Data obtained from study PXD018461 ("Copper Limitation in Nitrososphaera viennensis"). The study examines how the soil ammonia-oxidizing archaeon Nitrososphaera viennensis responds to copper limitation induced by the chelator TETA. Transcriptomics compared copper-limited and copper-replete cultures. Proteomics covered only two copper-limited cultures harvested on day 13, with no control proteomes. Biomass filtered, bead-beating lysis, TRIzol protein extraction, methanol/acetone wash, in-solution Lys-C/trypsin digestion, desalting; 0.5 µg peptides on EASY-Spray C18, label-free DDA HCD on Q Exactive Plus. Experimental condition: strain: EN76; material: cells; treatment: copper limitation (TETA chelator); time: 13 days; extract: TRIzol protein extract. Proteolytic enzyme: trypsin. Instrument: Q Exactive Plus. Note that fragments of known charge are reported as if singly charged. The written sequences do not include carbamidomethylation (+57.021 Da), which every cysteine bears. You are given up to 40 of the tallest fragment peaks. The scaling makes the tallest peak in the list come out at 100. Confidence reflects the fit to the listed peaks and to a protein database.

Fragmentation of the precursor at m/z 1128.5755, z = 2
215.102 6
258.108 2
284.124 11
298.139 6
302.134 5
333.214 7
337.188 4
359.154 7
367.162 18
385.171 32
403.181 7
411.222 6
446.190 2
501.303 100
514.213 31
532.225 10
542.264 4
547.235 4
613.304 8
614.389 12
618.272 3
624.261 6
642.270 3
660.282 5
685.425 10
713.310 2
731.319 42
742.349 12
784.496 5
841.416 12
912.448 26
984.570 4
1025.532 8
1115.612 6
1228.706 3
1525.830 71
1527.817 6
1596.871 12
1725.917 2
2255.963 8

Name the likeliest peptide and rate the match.
* (+42.01)-ATSTEQAPAEIMAEVAIPASVK	99%

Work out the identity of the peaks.
333.214 = y3, 501.303 = y5, 614.389 = y6, 685.425 = y7, 784.496 = y8, 984.570 = y10, 1115.612 = y11, 1228.706 = y12, 1525.830 = y15, 1596.871 = y16, 215.102 = b2, 302.134 = b3, 403.181 = b4, 532.225 = b5, 660.282 = b6, 731.319 = b7, 284.124 = b3-H2O, 385.171 = b4-H2O, 514.213 = b5-H2O, 642.270 = b6-H2O, 713.310 = b7-H2O, 258.108 = EQ internal, 298.139 = PAE internal, 359.154 = TEQ internal, 411.222 = PAEI internal, 446.190 = STEQ internal, 542.264 = PAEIM internal, 613.304 = PAEIMA internal

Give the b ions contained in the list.
b2, b3, b4, b5, b6 and b7.

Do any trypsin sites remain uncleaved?
None were missed.

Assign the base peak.
The peak at m/z 501.303 is y5: the last 5 residues (PASVK), charge 1+.

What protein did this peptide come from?
Large ribosomal subunit protein uL6 (rpl6p, A0A060HGG4), residues 2 to 23.